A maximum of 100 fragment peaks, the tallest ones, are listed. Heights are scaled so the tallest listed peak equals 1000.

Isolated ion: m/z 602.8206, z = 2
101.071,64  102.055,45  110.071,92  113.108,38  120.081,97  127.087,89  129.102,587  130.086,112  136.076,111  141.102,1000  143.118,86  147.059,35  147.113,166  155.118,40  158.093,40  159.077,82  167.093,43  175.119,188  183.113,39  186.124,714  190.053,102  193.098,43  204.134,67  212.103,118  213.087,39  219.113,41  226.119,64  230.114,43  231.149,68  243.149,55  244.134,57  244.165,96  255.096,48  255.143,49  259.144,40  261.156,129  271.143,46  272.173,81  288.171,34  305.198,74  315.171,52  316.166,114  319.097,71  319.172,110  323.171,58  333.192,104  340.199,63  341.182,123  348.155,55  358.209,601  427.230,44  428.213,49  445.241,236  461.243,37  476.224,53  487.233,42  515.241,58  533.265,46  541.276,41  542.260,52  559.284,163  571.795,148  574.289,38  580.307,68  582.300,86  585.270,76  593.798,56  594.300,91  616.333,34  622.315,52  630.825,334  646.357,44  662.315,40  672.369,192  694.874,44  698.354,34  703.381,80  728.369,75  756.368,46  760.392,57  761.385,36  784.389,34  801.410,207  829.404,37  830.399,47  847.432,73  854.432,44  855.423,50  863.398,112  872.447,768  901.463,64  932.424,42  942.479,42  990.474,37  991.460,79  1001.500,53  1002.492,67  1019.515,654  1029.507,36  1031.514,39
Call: [Carbamidomethyl]-KFAELNSPNK - probable, 85%
Calculated monoisotopic mass: 1203.6248 Da
Intensity explained: 55%
Precursor neutral mass: 1203.627 Da
Order not shown by the fragments: none
Assigned peaks:
872.447 y8
186.124 b1
1019.515 y9
358.209 y3
129.102 y1-H2O
445.241 y4
801.410 y7
672.369 y6
147.113 y1
559.284 y5
261.156 y2
341.182 y3-NH3
212.103 PN internal
316.166 b2-NH3
130.086 y1-NH3
333.192 b2
120.081 F immonium
305.198 a2
847.432 b7
1002.492 y9-NH3
340.199 y3-H2O
760.392 b6
348.155 FAE internal
1001.500 y9-H2O
315.171 b5-NH3²⁺
542.260 y5-NH3
855.423 y8-NH3
428.213 y4-NH3
830.399 b7-NH3
271.143 y5-H2O²⁺
102.055 E immonium
646.357 b5
427.230 y4-H2O
854.432 y8-H2O
541.276 y5-H2O
219.113 FA internal
461.243 FAEL internal
784.389 y7-NH3

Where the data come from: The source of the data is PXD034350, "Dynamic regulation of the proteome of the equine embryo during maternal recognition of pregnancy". Derived from Equus caballus. Enzyme used for proteolysis: trypsin. The instrument was Q Exactive HF, and the fragmentation method was HCD.